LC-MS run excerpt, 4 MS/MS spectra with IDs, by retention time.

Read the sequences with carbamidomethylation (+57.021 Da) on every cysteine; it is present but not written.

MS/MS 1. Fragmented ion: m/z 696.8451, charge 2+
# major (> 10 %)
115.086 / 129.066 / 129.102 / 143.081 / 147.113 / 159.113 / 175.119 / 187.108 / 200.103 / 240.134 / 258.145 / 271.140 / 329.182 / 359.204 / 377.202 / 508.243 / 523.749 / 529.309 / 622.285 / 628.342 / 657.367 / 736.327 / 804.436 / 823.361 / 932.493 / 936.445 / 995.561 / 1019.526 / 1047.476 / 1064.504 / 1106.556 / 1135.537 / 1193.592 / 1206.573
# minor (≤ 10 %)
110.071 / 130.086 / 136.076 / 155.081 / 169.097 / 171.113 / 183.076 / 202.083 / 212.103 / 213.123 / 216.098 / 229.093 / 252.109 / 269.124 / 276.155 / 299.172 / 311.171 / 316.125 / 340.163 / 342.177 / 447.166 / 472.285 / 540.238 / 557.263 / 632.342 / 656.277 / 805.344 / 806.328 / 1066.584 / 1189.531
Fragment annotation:
* 115.086 = int(AA-CO)
* 129.102 = y_1-H2O
* 130.086 = y_1-NH3
* 143.081 = int(AA)
* 147.113 = y_1
* 159.113 = a_2
* 169.097 = b_2-H2O
* 171.113 = int(VA)
* 187.108 = b_2
* 200.103 = int(AQ)
* 202.083 = int(SN)
* 229.093 = int(NN)
* 240.134 = b_3-H2O
* 258.145 = b_3
* 271.140 = int(AAQ)
* 276.155 = y_2
* 311.171 = b_4-H2O
* 316.125 = int(SNN)
* 329.182 = b_4
* 377.202 = y_3
* 447.166 = int(SNNM)
* 508.243 = y_4
* 523.749 = y_9-H2O 2+
* 622.285 = y_5
* 736.327 = y_6
* 805.344 = y_7-H2O
* 806.328 = y_7-NH3
* 823.361 = y_7
* 936.445 = y_8
* 1047.476 = y_9-NH3
* 1064.504 = y_9
* 1135.537 = y_10
* 1206.573 = y_11
Peptide candidates: {"SVAAQISNNMTEK": "secure, 99%"}
Mass error: +3.0 ppm
Protein match: Rab3 GTPase-activating protein non-catalytic subunit (RAB3GAP2, Q9H2M9)
Residues: 846-858
Order taken from the database: S1-V2

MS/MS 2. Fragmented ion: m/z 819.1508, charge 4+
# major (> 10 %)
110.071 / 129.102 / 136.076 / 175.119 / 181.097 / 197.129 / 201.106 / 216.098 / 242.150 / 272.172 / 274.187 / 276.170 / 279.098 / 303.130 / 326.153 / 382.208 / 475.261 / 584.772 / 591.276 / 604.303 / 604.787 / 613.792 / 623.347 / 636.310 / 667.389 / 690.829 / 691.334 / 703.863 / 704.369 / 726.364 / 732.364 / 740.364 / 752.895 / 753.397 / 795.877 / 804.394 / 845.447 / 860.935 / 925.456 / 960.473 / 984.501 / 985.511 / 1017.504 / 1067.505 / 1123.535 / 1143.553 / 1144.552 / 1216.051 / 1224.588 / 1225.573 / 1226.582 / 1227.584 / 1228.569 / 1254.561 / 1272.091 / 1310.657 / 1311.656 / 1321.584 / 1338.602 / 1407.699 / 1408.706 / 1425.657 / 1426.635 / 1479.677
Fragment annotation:
* 110.071 = immonium H
* 136.076 = immonium Y
* 175.119 = y_1
* 216.098 = int(QS)
* 242.150 = int(QL)
* 274.187 = y_2
* 276.170 = b_2
* 279.098 = int(YD)
* 303.130 = int(SNT)
* 382.208 = int(QPGV)
* 475.261 = y_4
* 591.276 = b_5
* 604.303 = y_5
* 604.787 = b_11-H2O 2+
* 613.792 = b_11 2+
* 623.347 = int(PGVQLQ)
* 636.310 = int(PATHTQ)
* 690.829 = b_13 2+
* 691.334 = b_13 2+ M+1
* 732.364 = y_6
* 740.364 = b_14 2+
* 795.877 = b_15-NH3 2+
* 804.394 = b_15 2+
* 845.447 = y_7
* 860.935 = b_16 2+
* 960.473 = y_8
* 1067.505 = b_20-NH3 2+
* 1123.535 = y_9
* 1224.588 = y_10
* 1226.582 = b_11
* 1227.584 = b_11 M+1
* 1425.657 = y_12
Peptide candidates: {"KFEGEPATHTQPGVQLQSNTYDLQESNVR": "secure, 99%"}
Mass error: +1.3 ppm
Protein match: Septin-6 (SEPTIN6, Q14141)
Residues: 66-94
Order taken from the database: K1-F2, E3-E5, P6-Q11, P12-G13, S18-N19, S26-N27

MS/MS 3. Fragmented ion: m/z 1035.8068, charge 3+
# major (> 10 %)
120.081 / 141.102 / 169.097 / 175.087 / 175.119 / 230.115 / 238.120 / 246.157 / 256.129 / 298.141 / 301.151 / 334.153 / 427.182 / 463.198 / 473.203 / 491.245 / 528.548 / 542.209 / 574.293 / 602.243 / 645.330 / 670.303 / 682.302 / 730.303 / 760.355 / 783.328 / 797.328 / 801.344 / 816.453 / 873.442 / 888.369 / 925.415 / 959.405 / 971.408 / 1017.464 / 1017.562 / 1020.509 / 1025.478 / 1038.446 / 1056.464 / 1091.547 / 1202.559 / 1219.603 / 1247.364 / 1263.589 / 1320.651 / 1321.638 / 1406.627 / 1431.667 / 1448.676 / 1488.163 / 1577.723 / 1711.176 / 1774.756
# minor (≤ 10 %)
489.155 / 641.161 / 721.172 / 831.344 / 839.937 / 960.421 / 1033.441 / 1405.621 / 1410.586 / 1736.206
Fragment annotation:
* 120.081 = immonium F
* 141.102 = a_2
* 169.097 = b_2
* 175.119 = y_1
* 230.115 = int(QT)
* 238.120 = b_3-H2O
* 246.157 = y_2
* 256.129 = b_3
* 298.141 = int(PAE)
* 301.151 = int(TQA)
* 427.182 = int(PAEE)
* 473.203 = int(PPYD)
* 542.209 = int(PAEED)
* 574.293 = y_5
* 602.243 = int(PPYDE)
* 645.330 = y_6
* 670.303 = int(PAEEDK)
* 682.302 = b_7
* 730.303 = int(PPYDEQ)
* 760.355 = y_7
* 797.328 = b_8
* 873.442 = y_8
* 1020.509 = y_9
* 1025.478 = y_18 2+
* 1038.446 = b_10-H2O
* 1056.464 = b_10
* 1091.547 = y_10
* 1219.603 = y_11
* 1320.651 = y_12
Peptide candidates: {"PASPAEEDKMPPYDEQTQAFIDAAQEAR": "secure, 99%"}
Mass error: -1.5 ppm
Protein match: Glucosidase 2 subunit beta (PRKCSH, P14314)
Residues: 347-374
Order taken from the database: P1-A2, P4-E7, K9-M10, P11-Q16, A24-E26

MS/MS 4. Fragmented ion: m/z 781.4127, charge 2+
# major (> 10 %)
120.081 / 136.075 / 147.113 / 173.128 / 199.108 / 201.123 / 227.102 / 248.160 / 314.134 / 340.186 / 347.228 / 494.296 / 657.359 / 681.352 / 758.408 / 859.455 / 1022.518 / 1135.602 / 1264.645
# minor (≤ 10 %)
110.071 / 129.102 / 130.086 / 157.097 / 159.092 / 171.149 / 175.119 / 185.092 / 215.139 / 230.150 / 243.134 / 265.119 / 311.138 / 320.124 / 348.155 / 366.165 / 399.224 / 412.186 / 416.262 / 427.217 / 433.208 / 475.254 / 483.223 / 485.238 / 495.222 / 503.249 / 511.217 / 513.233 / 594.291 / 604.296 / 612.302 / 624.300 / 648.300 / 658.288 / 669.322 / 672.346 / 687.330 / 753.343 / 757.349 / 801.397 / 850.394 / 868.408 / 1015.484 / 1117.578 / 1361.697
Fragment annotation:
* 120.081 = immonium F
* 129.102 = y_1-H2O
* 130.086 = y_1-NH3
* 136.075 = immonium Y
* 147.113 = y_1
* 157.097 = int(SP-CO)
* 173.128 = a_2
* 185.092 = int(SP)
* 199.108 = int(PE-CO)
* 201.123 = b_2
* 215.139 = int(EL-CO)
* 227.102 = int(PE)
* 230.150 = y_2-H2O
* 243.134 = int(EL)
* 248.160 = y_2
* 265.119 = int(YT)
* 311.138 = int(YF)
* 314.134 = int(SPE)
* 340.186 = int(PEL)
* 347.228 = y_3
* 348.155 = int(YTT-H2O)
* 366.165 = int(YTT)
* 399.224 = a_4
* 412.186 = int(TYF)
* 427.217 = b_4
* 494.296 = y_4
* 503.249 = y_8-NH3 2+
* 513.233 = int(TTYF)
* 604.296 = int(PELYT)
* 657.359 = y_5
* 672.346 = y_11-H2O 2+
* 681.352 = y_11 2+
* 758.408 = y_6
* 859.455 = y_7
* 1022.518 = y_8
* 1135.602 = y_9
* 1264.645 = y_10
* 1361.697 = y_11
Peptide candidates: {"LSPELYTTYFVTK": "secure, 99%"}
Mass error: +2.1 ppm
Protein match: NADH-ubiquinone oxidoreductase chain 1 (MT-ND1, P03886)
Residues: 250-262
Order taken from the database: L1-S2

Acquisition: Organism: Homo sapiens. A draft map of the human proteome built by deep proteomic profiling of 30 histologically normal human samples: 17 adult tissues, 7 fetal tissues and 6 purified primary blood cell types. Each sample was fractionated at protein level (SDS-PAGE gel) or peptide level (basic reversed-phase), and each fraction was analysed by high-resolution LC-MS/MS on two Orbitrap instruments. Experimental condition: clinical group: histologically normal; time: adult; material: B cells; extract: basic reversed-phase peptide fractionation; method: basic reversed-phase fractionation, LTQ Orbitrap Elite; fraction: 02. Fragmentation was carried out by HCD.